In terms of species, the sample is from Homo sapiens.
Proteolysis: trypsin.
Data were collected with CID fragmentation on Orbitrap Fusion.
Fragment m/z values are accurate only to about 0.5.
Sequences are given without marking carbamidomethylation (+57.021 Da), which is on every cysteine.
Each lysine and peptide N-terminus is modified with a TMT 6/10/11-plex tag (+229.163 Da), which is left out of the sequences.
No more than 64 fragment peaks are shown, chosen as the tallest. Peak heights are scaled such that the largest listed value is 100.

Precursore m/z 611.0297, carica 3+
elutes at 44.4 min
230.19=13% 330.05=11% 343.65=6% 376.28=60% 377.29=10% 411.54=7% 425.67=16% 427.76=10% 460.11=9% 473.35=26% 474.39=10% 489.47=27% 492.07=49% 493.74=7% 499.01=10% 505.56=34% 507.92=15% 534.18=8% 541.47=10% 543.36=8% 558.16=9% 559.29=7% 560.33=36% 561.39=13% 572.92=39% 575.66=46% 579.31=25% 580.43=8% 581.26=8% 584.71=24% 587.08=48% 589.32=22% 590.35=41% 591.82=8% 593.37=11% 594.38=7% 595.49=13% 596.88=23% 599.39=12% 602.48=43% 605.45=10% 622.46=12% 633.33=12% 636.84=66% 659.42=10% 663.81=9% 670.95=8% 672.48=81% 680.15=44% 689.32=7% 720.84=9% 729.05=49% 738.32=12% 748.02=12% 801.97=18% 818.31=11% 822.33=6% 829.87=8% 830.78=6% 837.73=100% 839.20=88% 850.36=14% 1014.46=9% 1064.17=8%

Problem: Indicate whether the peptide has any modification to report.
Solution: The answer is no.

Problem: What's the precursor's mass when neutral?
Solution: 1830.067 Da, obtained as 3 × (m/z − 1.00728).

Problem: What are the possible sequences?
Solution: KVYCYVSPK, 99%

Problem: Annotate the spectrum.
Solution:
636.84 b6++
376.28 y1+
492.07 y6++
587.08 b5++
680.15 b7++
560.33 y3+
505.56 b4++
473.35 y2+
561.39 y3+ 13C
330.05 y4++
377.29 y1+ 13C
659.42 y4+
474.39 y2+ 13C
670.95 b7-H2O++
543.36 y3-NH3+
343.65 b2++
822.33 y5+

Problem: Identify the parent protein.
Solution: Apoptosis-resistant E3 ubiquitin protein ligase 1 (AREL1, O15033), residues 352 to 360.